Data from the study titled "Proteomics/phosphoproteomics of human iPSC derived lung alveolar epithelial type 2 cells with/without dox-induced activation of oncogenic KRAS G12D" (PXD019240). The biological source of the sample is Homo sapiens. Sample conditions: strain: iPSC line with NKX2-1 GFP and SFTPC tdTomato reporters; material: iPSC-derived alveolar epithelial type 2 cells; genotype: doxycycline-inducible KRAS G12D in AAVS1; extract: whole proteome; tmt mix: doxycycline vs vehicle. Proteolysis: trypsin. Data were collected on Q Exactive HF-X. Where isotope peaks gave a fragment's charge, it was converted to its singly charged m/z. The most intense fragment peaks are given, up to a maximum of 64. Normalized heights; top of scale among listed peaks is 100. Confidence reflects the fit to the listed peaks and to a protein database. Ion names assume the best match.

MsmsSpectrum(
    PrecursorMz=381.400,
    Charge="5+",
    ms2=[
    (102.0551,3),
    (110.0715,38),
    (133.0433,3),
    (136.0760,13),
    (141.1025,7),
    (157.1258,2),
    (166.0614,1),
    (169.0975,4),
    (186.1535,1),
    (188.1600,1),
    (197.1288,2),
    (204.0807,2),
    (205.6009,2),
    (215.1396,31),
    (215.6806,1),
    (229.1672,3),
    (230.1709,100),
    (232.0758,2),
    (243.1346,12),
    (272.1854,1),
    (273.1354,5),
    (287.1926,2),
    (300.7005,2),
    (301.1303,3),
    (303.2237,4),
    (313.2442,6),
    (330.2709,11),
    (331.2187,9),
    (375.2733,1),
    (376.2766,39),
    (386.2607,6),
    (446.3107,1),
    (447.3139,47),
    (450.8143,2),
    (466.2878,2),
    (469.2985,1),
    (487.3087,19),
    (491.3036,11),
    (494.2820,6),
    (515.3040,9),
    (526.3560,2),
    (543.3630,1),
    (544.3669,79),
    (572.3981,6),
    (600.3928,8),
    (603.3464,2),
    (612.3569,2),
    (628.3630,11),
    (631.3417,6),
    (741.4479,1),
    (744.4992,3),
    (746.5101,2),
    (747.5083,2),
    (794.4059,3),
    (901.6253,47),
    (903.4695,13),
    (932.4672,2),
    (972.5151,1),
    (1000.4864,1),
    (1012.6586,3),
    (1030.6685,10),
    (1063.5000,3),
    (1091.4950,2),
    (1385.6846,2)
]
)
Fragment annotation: 230.1709 intact tag; 376.2766 y1+; 110.0715 imm. H; 136.0760 imm. Y; 628.3630 y3+; 491.3036 y2+; 331.2187 b1+; 631.3417 b3+; 494.2820 b2+; 303.2237 a1+; 1063.5000 a6+; 794.4059 b4+; 133.0433 imm. C(cam); 603.3464 a3+; 1091.4950 b6+; 466.2878 a2+; 741.4479 y4+; 972.5151 y6+
Plausible peptides:
  (tmt)-TYHYHC(cam)ALHDK(tmt)	near certain
Formula: C80[13C]8H129N21[15N]2O22S
Monoisotopic mass: 1901.9612 Da
Bonds covered: 10 of 10
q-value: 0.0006
Organism: Homo sapiens
Precursor neutral mass: 1901.964 Da